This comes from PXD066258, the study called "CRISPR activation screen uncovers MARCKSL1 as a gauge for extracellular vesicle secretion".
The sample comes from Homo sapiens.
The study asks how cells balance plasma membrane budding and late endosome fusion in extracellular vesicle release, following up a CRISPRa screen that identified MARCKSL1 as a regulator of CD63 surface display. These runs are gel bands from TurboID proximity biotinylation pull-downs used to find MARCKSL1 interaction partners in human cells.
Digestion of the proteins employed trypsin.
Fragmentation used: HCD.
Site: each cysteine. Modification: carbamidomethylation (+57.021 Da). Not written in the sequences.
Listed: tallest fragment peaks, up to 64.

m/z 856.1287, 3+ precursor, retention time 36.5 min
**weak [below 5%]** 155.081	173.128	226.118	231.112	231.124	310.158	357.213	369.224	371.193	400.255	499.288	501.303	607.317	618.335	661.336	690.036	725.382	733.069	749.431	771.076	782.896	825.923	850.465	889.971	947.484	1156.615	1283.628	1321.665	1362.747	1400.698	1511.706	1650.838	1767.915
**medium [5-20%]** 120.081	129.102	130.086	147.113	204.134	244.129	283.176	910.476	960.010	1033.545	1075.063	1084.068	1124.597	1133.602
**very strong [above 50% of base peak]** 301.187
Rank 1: AAIN[+0.9840]KHIQTLRDWGVDVFTVPGK
Probability correct: 95%
PTMs: deamidation on N4
Molecular formula: C117H184N32O33
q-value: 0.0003
Source protein: Bifunctional ligase/repressor BirA (birA, P06709)
Protein's organism: Escherichia coli
Neutral mass: 2565.364 Da
Explained peaks: y1 at 147.113, y2 at 204.134, y3 at 301.187, y4 at 400.255, y5 at 501.303, y20^3 at 771.076, b4 at 371.193, b5 at 499.288, b7 at 749.431, b12 at 1362.747, b16^2 at 910.476, b17^2 at 960.010, b18^2 at 1033.545, b19^2 at 1084.068, b20^2 at 1133.602, y1-H2O at 129.102, y1-NH3 at 130.086, y3-H2O at 283.176, b6-H2O at 618.335, b19-H2O^2 at 1075.063, b20-H2O^2 at 1124.597, internal PG at 155.081, internal N[+0.9840]K at 244.129, internal IN[+0.9840]K at 357.213, F immonium at 120.081